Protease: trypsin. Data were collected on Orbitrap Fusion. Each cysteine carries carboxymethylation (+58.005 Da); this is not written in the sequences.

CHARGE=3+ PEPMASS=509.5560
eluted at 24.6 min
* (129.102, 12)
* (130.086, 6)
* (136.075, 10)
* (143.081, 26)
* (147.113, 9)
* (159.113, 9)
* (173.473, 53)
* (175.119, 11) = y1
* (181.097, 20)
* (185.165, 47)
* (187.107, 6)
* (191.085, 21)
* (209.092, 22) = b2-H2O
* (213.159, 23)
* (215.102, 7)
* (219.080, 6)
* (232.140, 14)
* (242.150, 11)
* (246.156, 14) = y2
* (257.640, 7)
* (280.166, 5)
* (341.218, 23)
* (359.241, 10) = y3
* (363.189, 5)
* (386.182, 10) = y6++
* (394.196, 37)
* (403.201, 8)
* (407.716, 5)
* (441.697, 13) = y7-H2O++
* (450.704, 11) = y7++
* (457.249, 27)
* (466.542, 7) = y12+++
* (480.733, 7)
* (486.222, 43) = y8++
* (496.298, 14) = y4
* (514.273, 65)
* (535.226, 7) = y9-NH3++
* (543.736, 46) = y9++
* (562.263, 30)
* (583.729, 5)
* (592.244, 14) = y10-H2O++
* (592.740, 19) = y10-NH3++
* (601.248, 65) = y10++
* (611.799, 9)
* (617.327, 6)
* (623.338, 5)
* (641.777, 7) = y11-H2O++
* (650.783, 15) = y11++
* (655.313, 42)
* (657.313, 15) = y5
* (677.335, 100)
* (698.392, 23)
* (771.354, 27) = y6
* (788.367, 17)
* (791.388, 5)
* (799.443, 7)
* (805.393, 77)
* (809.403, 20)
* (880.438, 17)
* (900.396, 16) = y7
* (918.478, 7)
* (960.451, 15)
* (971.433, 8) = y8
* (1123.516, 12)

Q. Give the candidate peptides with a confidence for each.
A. EPVDN(deam)AENCHLAR 99%